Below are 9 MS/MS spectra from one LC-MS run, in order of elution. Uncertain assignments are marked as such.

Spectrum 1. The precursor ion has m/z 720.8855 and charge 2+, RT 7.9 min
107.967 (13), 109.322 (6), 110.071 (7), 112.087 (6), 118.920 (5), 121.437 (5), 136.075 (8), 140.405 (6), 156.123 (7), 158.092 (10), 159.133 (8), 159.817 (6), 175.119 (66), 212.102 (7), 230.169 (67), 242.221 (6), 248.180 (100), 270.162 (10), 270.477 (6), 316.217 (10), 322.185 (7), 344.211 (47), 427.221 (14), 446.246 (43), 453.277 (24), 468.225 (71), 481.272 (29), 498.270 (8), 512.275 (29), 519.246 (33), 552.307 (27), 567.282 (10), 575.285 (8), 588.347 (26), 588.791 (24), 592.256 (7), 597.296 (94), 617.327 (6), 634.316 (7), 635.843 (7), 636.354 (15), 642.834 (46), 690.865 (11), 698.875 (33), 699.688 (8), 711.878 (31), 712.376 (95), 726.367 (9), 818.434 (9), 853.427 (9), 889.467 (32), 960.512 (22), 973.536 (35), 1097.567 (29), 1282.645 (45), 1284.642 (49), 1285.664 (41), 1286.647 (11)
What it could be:
1) [TMT6plex]-NHAATELGATAR, medium
Peak identities: 175.119 is y1, 588.347 is y6, 818.434 is y8, 889.467 is y9, 960.512 is y10, 1097.567 is y11, 344.211 is b1, 481.272 is b2, 552.307 is b3, 853.427 is b6, 427.221 is b6++, 512.275 is b8++, 158.092 is y1-NH3, 316.217 is a1, 453.277 is a2, 711.878 is precursor-H2O++, 712.376 is precursor-NH3++, 110.071 is Imm-H, 112.087 is Imm-R-NH3, 230.169 is whole tag

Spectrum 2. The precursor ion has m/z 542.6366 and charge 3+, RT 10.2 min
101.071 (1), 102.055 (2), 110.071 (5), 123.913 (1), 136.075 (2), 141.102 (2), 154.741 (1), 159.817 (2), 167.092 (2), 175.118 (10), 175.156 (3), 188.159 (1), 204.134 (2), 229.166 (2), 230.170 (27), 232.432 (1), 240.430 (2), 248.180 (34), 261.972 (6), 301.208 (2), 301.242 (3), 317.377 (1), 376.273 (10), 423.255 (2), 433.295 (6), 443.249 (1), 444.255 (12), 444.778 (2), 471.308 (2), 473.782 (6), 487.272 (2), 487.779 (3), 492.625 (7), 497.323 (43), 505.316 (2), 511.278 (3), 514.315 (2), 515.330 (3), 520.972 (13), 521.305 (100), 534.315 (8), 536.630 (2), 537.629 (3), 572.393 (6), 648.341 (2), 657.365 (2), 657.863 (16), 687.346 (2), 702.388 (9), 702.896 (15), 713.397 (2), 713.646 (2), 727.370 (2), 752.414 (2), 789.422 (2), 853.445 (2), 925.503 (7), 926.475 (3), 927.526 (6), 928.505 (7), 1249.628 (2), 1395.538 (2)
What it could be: none found

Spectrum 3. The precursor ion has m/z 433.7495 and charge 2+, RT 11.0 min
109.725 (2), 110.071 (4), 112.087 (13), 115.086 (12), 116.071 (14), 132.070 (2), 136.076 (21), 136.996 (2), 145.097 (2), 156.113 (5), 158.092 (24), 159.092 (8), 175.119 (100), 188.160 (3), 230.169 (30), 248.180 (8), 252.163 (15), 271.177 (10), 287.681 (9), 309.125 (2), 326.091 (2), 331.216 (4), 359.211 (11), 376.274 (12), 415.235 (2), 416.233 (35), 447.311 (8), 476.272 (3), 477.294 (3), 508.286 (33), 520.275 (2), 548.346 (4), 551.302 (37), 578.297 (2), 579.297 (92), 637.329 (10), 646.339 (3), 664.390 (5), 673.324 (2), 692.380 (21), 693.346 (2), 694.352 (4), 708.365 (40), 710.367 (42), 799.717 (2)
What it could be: unassigned

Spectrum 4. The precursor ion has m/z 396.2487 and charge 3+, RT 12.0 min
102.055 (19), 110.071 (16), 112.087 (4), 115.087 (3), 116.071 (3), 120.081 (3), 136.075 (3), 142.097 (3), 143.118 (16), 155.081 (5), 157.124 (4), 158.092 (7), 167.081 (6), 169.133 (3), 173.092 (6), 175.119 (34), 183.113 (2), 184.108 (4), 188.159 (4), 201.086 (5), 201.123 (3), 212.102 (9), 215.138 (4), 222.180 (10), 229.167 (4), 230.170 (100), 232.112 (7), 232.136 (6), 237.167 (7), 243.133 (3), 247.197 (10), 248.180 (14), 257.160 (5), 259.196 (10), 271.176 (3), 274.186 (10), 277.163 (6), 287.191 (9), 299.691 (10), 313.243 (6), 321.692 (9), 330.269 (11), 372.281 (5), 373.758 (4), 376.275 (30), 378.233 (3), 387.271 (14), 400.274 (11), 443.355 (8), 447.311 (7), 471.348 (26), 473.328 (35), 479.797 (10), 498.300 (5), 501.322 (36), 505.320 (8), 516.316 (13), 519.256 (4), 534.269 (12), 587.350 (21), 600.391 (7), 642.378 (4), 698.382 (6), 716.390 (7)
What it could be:
1) [TMT6plex]-IASVEALVR, low
Peak identities: 175.119 is y1, 274.186 is y2, 387.271 is y3, 587.350 is y5, 501.322 is b3, 600.391 is b4, 158.092 is y1-NH3, 257.160 is y2-NH3, 473.328 is a3, 102.055 is Imm-E, 112.087 is Imm-R-NH3, 230.170 is whole tag

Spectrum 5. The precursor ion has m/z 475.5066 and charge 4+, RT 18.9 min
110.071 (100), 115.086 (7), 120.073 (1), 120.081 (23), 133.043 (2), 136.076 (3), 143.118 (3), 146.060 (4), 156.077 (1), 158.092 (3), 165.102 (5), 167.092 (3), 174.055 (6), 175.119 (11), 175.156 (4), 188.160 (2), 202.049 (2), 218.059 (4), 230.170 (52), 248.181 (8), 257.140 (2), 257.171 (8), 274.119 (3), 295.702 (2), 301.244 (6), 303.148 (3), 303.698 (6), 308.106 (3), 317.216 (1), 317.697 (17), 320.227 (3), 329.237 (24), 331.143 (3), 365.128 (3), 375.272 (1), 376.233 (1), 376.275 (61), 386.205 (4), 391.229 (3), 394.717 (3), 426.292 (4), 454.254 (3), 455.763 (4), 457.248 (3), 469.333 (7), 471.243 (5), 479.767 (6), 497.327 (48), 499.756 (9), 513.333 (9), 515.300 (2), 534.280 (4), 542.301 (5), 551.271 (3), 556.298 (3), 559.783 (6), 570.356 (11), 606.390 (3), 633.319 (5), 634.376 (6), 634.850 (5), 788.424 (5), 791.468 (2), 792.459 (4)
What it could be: unidentified

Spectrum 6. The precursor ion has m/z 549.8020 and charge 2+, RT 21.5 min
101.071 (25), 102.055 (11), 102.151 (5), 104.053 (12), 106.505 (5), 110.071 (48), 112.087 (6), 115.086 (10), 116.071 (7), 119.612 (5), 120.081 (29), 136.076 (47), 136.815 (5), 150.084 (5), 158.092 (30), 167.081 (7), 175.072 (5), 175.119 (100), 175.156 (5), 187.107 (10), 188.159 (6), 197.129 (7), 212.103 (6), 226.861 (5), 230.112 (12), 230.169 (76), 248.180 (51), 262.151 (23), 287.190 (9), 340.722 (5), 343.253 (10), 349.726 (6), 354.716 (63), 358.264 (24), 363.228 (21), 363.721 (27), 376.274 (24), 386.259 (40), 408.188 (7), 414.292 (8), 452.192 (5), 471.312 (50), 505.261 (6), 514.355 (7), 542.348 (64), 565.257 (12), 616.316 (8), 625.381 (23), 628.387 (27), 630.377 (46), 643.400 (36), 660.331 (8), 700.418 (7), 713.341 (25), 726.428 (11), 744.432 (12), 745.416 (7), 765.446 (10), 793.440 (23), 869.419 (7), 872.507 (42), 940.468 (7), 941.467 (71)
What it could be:
1) [TMT6plex]-GVPFYMR, medium
Peak identities: 175.119 is y1, 713.341 is y5, 287.190 is b1, 386.259 is b2, 630.377 is b4, 793.440 is b5, 158.092 is y1-NH3, 452.192 is y3-NH3, 358.264 is a2, 765.446 is a5, 408.188 is internal-PFY, 104.053 is Imm-M, 112.087 is Imm-R-NH3, 120.081 is Imm-F, 136.076 is Imm-Y, 230.169 is whole tag

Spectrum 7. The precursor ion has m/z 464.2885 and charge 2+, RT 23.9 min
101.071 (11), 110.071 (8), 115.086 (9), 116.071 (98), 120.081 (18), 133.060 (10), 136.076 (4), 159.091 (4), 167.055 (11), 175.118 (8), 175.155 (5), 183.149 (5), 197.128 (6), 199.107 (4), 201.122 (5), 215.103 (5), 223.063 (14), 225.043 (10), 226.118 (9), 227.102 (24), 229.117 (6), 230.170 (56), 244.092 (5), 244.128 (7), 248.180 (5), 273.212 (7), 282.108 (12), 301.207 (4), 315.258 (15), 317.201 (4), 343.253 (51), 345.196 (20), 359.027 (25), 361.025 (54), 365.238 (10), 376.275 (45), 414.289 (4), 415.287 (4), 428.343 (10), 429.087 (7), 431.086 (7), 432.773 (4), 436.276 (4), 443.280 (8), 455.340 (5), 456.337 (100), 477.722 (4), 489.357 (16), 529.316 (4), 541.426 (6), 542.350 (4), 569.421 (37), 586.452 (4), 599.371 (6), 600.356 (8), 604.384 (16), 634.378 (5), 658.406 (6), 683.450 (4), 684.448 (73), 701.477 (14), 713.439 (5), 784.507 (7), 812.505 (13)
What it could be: not identified

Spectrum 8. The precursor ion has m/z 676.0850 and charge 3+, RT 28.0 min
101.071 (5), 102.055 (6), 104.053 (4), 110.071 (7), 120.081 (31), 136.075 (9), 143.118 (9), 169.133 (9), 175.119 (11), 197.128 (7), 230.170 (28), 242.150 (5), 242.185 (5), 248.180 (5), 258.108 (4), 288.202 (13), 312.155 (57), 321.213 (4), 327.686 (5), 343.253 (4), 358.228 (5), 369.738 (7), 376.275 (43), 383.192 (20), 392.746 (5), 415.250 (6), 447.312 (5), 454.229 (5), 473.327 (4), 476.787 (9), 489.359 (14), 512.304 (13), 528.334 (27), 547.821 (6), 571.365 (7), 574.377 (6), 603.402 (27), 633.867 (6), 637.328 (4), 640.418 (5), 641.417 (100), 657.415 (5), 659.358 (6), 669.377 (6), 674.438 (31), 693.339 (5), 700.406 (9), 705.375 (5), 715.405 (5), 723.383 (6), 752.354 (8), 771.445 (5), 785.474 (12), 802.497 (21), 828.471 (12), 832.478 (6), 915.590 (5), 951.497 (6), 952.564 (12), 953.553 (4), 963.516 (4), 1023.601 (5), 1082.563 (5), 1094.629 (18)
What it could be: no confident match

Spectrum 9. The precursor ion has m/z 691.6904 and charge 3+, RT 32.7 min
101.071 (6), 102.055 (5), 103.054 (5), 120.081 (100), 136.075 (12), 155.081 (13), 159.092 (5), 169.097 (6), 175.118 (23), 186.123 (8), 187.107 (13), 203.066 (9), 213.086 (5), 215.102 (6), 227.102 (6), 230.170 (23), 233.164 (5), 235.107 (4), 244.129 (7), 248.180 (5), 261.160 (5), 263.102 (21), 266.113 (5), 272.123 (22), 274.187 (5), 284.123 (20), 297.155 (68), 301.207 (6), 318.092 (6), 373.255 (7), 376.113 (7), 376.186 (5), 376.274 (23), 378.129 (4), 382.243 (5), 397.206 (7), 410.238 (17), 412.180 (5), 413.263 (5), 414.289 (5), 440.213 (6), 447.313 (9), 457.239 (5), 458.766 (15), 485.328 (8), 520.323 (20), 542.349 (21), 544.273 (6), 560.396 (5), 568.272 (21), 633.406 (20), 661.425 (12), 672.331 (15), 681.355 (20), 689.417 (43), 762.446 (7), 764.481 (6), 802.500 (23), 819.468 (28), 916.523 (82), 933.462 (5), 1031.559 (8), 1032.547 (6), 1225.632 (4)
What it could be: unknown

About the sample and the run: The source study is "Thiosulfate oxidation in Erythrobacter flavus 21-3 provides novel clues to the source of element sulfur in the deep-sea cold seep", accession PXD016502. organism=Qipengyuania flava. Conditions of this sample: strain: 21-3; genome: CP032228; material: cells; genotype: wild type; medium: 2216E marine broth in artificial seawater. Digestion was done with trypsin. Mass spectrometer: Q Exactive Plus. Fragmentation method: HCD.